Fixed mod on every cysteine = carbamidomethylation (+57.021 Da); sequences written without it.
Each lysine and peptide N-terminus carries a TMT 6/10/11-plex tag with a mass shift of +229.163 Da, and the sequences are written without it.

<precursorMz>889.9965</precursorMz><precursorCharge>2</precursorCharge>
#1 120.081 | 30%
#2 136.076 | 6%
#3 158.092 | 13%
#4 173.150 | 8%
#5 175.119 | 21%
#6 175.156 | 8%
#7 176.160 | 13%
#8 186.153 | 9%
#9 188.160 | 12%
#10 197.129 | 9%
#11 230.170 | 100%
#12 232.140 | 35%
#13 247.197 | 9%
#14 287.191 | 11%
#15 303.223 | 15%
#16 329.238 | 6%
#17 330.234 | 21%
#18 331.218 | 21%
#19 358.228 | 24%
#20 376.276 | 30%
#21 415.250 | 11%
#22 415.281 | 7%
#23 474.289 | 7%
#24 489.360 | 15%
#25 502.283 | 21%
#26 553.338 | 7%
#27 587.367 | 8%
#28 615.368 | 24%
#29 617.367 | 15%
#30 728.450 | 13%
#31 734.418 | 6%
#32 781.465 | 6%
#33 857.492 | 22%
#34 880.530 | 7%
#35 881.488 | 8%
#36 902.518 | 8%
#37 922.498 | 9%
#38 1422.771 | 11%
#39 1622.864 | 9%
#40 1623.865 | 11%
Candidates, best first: {"QGSLIEFSTILEGR": "high, 99%"}
Error: +0.4 ppm
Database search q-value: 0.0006
From protein: Wolframin (Wfs1, P56695)
Location: 819-832
Peak assignments:
230.170  whole tag
232.140  y2+
120.081  F immonium
615.368  b4+
358.228  b1+
857.492  b6+
330.234  a1+
502.283  b3+
175.119  y1+
158.092  y1-NH3+
728.450  b5+
415.250  b2+
922.498  y8+
881.488  p-NH3++
474.289  a3+

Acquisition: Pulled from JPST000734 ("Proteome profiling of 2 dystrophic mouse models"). The sample was sourced from Mus musculus. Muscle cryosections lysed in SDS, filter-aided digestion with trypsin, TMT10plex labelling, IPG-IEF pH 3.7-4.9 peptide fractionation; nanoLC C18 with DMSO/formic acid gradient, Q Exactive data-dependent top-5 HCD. Sample conditions: strain: C57BL/6 background; material: tibialis anterior muscle; health: mixed: healthy and Duchenne muscular dystrophy models; multiplexed genotypes: wild type, mdx, mdx52 (3 mice each); fraction: IEF fraction 53. Protease: trypsin. Instrument = Q Exactive; fragmentation = HCD.